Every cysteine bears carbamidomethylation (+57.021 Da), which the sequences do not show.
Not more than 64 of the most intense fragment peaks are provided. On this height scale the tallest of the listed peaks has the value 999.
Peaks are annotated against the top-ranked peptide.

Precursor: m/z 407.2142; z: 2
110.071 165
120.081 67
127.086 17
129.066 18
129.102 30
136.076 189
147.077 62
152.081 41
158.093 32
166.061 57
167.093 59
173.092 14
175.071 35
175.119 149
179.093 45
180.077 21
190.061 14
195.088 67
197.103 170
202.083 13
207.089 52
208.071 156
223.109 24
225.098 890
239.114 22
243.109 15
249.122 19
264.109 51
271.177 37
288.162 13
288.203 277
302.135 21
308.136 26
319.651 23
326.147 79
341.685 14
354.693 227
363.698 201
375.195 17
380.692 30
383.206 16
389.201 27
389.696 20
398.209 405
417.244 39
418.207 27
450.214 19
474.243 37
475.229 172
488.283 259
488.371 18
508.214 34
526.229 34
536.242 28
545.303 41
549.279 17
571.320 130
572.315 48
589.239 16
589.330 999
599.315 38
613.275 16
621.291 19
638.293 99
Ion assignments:
Imm-H	110.071
y1-NH3	158.093
internal TA	173.092
y1	175.119
a2	197.103
b2-H2O	207.089
b2	225.098
internal HT	239.114
y2-NH3	271.177
y2	288.203
internal TAE	302.135
b3-H2O	308.136
b3	326.147
y6-H2O^2+	354.693
y6^2+	363.698
precursor-H2O^2+	398.209
y3	417.244
y4	488.283
b5-H2O	508.214
b5	526.229
y5-H2O	571.320
y5	589.330
Best candidate: SHTAELR (99%)
PTMs: none
Elemental formula: C33H56N12O12
Mass error: -0.3 ppm
Explained intensity: 71%
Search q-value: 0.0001
Observed mass: 812.414 Da

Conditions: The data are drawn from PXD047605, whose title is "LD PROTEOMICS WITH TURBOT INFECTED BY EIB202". The sample originates from Scophthalmus maximus. Recorded for this sample: material: liver lipid droplets; time: 48 hours post-injection; treatment: PBS injection (control). Digestion: trypsin. The spectra come from Q Exactive HF, and fragmentation was by HCD.